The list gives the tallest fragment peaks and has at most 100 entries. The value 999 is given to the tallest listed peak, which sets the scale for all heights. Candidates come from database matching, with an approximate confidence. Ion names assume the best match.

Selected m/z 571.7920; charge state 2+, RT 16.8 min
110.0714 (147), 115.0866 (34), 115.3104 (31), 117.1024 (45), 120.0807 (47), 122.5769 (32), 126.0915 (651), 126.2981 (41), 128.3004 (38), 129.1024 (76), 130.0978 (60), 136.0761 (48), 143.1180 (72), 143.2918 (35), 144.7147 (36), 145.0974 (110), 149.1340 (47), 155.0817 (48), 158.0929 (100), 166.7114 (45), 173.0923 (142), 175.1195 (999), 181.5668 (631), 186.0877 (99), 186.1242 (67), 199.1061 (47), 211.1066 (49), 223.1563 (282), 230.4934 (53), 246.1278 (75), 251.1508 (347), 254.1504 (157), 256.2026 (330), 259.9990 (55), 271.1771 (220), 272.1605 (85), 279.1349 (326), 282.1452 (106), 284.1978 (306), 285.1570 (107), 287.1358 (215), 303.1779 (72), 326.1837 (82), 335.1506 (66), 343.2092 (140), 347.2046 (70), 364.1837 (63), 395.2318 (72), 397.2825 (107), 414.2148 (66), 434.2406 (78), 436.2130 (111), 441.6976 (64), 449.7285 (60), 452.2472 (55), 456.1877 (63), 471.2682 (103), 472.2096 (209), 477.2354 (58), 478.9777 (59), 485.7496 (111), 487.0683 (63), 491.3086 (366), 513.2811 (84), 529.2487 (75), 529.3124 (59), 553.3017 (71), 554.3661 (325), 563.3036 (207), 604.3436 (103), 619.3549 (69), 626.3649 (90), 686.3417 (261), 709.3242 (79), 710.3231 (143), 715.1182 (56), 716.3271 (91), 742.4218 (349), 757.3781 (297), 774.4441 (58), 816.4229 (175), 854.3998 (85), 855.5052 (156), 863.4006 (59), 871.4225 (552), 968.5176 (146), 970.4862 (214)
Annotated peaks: 175.12 is y1 | 335.15 is y2 | 472.21 is y3 | 686.34 is y5 | 757.38 is y6 | 871.42 is y7 | 436.21 is y7^2+ | 970.49 is y8 | 485.75 is y8^2+ | 173.09 is b2 | 272.16 is b3 | 158.09 is y1-NH3 | 854.40 is y7-NH3 | 477.24 is y8-NH3^2+ | 155.08 is b2-H2O | 254.15 is b3-H2O | 553.30 is b6-NH3 | 145.10 is a2 | 285.16 is int. VNA | 110.07 is imm. H
Candidate sequences:
1. ATVNALTHC(+57.02)R (0.99)
PTMs: carbamidomethylation on C9 | Theoretical neutral mass: 1141.5662 Da | Mass error: +2.8 ppm | Share of listed intensity explained: 32% | Bonds covered: 7 of 9 | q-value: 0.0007 | Species: Saccharomyces cerevisiae | Neutral mass: 1141.569 Da | Residues whose order the peaks leave open: A1-T2, L6-T7

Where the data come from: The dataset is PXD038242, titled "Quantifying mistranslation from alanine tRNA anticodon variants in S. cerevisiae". Sample: Saccharomyces cerevisiae. Experimental condition: material: cells; medium: medium lacking leucine and uracil. The proteins underwent trypsin digestion. MS/MS on Orbitrap Eclipse, fragmentation by HCD.